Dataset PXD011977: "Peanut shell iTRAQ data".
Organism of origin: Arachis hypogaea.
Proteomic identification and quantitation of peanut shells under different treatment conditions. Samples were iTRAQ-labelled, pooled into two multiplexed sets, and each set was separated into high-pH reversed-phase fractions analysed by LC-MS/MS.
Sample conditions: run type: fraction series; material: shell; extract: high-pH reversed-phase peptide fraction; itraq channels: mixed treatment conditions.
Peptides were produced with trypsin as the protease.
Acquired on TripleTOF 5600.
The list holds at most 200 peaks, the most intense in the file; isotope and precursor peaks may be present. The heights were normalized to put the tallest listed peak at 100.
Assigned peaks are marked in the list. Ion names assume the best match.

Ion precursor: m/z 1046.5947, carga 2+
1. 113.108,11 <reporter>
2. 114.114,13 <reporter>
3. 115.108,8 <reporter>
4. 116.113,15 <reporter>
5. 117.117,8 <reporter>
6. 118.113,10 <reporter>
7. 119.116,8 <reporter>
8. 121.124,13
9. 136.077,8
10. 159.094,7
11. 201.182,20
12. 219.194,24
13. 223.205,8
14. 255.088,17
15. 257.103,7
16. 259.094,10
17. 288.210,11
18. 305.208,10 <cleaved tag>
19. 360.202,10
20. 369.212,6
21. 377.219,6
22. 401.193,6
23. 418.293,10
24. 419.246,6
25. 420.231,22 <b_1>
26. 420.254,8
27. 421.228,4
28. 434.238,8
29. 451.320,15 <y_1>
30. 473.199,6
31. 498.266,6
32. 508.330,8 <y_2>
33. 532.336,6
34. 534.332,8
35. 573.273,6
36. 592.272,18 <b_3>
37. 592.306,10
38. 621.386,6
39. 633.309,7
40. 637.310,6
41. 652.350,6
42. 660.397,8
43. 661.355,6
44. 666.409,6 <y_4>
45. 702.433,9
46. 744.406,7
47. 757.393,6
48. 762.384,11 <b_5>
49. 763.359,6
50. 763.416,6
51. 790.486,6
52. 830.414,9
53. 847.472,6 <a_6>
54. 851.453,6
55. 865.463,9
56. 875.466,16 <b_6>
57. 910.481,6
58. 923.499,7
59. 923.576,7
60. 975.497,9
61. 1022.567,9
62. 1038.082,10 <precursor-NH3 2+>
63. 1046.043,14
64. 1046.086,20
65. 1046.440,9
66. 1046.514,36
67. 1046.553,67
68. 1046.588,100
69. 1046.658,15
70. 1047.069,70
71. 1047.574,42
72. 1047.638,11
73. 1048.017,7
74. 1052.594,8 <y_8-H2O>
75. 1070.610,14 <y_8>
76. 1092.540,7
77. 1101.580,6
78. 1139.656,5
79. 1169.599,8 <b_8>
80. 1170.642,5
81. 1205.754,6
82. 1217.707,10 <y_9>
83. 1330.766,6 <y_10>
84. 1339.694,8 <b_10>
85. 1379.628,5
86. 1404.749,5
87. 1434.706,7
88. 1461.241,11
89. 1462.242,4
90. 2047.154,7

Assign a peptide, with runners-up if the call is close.
1. (itraq8)-DGDVALFFGLSGTGK(itraq8) (confidence 99%)